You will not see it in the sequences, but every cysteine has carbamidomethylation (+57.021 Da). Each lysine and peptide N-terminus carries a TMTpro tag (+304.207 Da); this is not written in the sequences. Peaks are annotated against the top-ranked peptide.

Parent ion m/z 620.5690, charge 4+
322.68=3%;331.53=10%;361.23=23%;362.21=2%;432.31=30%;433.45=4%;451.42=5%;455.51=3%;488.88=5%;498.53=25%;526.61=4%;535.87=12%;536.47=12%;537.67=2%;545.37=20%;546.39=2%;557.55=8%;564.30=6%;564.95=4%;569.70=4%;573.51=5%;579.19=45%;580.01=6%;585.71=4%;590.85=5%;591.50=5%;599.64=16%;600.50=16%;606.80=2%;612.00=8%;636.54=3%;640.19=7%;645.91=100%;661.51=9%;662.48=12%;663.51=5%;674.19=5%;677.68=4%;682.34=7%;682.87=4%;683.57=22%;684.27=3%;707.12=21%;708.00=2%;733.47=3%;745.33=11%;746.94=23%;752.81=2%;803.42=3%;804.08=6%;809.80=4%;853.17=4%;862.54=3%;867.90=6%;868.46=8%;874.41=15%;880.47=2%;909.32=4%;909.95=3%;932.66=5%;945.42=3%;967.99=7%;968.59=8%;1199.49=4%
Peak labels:
mz,ion
361.23,y3
432.31,y4
545.37,y5
745.33,y7
874.41,y8
591.50,b3
662.48,b4
733.47,b5
862.54,b6
557.55,b8 2+
746.94,b11 2+
498.53,b11 3+
803.42,b12 2+
579.19,b13 3+
932.66,b14 2+
967.99,b15 2+
645.91,b15 3+
707.12,b17 3+
362.21,y3 iso1
546.39,y5 iso1
663.51,b4 iso1
Putative peptide: QASAAENHIHELEEALAGER
How sure: 99%
PTMs: only the fixed ones
Error: +1.8 ppm
Matched intensity: 59%
Bond coverage: 12 of 19
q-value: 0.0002
Organism: Mus musculus
Residues whose order the peaks leave open: Q1-S3, N7-H8, I9-E11, G18-R20

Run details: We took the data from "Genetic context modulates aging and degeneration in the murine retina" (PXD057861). The sample was sourced from Mus musculus. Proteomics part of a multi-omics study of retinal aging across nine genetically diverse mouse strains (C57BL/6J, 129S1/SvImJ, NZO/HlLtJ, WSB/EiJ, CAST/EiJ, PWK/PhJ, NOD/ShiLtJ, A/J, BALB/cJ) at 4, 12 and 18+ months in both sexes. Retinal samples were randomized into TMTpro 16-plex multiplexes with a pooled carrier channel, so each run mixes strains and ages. Sample conditions: material: retina; mixed conditions: nine mouse strains at 4, 12 and 18 months, both sexes, plus pooled carrier channel. Proteins were cut into peptides with trypsin. MS instrument: Orbitrap Eclipse | fragmentation: CID. Expect fragment mass errors of up to 0.5 m/z.